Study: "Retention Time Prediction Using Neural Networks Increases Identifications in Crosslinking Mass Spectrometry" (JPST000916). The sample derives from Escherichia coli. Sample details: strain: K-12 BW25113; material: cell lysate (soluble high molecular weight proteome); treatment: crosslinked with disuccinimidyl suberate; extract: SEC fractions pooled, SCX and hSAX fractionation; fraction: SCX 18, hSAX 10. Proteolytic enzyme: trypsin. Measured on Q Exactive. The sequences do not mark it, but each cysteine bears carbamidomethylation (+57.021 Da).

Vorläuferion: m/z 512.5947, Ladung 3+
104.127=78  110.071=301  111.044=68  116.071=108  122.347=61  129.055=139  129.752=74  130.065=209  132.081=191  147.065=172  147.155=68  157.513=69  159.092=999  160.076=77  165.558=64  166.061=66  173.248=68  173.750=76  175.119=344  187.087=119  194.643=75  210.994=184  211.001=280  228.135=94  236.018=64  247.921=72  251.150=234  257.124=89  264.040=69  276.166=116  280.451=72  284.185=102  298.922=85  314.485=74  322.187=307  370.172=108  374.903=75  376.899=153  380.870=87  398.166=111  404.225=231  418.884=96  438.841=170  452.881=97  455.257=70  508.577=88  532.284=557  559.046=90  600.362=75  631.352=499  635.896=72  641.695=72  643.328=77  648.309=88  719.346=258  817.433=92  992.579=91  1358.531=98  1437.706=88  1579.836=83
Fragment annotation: y1+ +R = 175.119, y2+ +T = 276.166, y3+ +Q = 404.225, y4+ +Q = 532.284, y5+ +V = 631.352, y6+ +W = 817.433, b2+ +LH = 251.150, b3+ +A = 322.187, b6+ +PDN = 648.309, b7+ +A = 719.346, int(VQ) = 228.135, int(QQ) = 257.124, int(APDN) = 398.166, imm H = 110.071, imm W = 159.092
Putative IDs: {"LHAPDNAWVQQTR": 0.99}
Modifications: none | Explained intensity: 49% | Bond coverage: 9 of 12 | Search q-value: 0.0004 | Source protein: Glucans biosynthesis protein G (mdoG, P67556) | Observed mass: 1534.762 Da